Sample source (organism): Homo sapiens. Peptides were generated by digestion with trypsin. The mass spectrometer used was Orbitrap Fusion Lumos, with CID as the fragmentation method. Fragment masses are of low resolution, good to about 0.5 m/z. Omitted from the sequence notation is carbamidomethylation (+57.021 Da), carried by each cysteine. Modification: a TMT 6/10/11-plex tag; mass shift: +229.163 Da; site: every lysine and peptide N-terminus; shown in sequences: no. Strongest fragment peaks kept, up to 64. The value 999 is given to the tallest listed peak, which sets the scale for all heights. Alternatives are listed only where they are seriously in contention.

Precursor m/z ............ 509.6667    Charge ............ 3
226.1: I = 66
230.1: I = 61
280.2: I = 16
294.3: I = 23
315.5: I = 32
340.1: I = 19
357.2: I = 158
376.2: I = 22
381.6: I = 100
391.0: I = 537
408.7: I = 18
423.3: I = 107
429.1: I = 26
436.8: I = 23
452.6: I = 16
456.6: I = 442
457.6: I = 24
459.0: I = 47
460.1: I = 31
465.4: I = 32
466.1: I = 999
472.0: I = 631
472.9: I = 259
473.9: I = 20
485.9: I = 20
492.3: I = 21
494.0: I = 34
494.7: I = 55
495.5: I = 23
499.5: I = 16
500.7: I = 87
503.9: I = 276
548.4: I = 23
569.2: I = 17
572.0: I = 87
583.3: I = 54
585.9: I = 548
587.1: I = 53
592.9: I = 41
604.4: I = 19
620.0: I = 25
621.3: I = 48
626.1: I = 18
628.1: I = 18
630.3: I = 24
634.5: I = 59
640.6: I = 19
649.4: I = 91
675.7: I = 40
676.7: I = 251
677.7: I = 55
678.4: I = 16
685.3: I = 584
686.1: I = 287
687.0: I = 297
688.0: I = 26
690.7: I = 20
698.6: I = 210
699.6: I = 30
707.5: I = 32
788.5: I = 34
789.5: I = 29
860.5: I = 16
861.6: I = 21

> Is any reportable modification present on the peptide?
No reportable modification.

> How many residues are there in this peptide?
Length: 7 residues.

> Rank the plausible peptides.
KKPEPQL (0.98)

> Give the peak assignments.
357.2,y3+
583.3,y5+
585.9,b4++
391.0,b4+++
634.5,b5++
423.3,b5+++
698.6,b6++
466.1,b6+++
503.9,precursor-H2O+++

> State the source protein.
Coiled-coil domain-containing protein 137 (CCDC137, Q6PK04), residues 283 to 289.